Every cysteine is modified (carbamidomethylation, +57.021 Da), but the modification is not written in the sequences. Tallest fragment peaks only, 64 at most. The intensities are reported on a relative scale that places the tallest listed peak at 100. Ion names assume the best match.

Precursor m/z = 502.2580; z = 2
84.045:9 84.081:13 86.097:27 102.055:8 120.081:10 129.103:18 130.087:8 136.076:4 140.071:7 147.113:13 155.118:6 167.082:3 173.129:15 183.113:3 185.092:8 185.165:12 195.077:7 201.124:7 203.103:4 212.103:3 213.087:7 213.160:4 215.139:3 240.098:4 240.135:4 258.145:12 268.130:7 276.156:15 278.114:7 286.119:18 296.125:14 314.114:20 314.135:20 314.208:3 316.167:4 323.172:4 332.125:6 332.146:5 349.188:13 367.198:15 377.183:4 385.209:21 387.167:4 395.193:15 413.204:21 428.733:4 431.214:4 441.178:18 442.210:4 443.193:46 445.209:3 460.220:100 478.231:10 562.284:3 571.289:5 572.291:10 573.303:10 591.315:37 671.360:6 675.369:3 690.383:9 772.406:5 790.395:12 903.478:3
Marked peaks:
- y1 +K, 147.113
- y2 +E, 276.156
- y3 +W(ox), 478.231
- y4 +I, 591.315
- y5 +V, 690.383
- b2 +(pyro)-ET, 213.087
- b3 +T, 314.135
- b4 +V, 413.204
- y1-H2O, 129.103
- y1-NH3, 130.087
- y2-H2O, 258.145
- y3-H2O, 460.220
- y4-H2O, 573.303
- b2-H2O, 195.077
- b3-H2O, 296.125
- b4-H2O, 395.193
- a1, 84.045
- a2, 185.092
- a4, 385.209
- int. TV-CO, 173.129
- int. TV-H2O, 183.113
- int. VI-CO, 185.165
- int. TV, 201.124
- int. TT, 203.103
- int. VI, 213.160
- int. W(ox)E-H2O, 314.114
- int. TVI, 314.208
- int. IW(ox), 316.167
- int. W(ox)E, 332.125
- int. IW(ox)E, 445.209
- K-NH3 immonium, 84.081
- L/I immonium, 86.097
- E immonium, 102.055
Peptide call: (pyro)-ETTVIW(ox)EK (prob. 0.99)
Modified residues: cyclisation to pyroglutamate on the N-terminus and oxidation on W6
Calculated monoisotopic mass: 1002.5022 Da
Mass error: -0.8 ppm
Measured neutral mass: 1002.501 Da
Residues the ladder does not order: E1-T2

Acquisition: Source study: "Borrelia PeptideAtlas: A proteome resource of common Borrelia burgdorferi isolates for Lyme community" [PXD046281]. The sample was taken from Borreliella burgdorferi. Recorded for this sample: run type: fraction series; strain: B31-5A4; extract: total proteome, high pH reversed-phase fractionation; fraction: fraction 8.